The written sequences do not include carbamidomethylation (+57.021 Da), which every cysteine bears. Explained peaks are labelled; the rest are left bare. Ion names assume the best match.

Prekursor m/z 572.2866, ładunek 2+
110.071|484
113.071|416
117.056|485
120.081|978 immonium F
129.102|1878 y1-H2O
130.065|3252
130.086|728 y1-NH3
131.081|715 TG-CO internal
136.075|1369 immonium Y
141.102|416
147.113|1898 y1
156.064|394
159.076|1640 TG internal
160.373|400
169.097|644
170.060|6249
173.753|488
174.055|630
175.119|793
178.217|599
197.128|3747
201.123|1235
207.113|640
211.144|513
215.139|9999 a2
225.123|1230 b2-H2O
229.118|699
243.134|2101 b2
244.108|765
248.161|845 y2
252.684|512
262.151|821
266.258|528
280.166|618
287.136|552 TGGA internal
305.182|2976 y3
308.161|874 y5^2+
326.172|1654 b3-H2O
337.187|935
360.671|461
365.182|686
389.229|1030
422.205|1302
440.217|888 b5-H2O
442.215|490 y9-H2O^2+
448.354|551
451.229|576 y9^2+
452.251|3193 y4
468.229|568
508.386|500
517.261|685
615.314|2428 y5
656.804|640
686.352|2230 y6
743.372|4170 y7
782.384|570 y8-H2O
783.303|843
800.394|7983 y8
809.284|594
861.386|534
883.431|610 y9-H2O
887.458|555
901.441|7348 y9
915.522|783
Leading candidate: ELTGGAYFGTK
Confidence: firm
Modifications: none | Molecular formula: C52H78N12O17 | Theoretical neutral mass: 1142.5608 Da | Error: -1.9 ppm | Matched intensity: 62% | Organism: Flavobacterium johnsoniae | Precursor neutral mass: 1142.559 Da | Order not fixed by the main ion series: E1-L2

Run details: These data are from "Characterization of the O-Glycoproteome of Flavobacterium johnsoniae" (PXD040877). The biological source of the sample is Flavobacterium johnsoniae UW101. Sample details: strain: UW101; extract: SDS-PAGE gel bands, trypsin digest. Digestion of the proteins employed trypsin. The spectra were recorded on Orbitrap Fusion Lumos.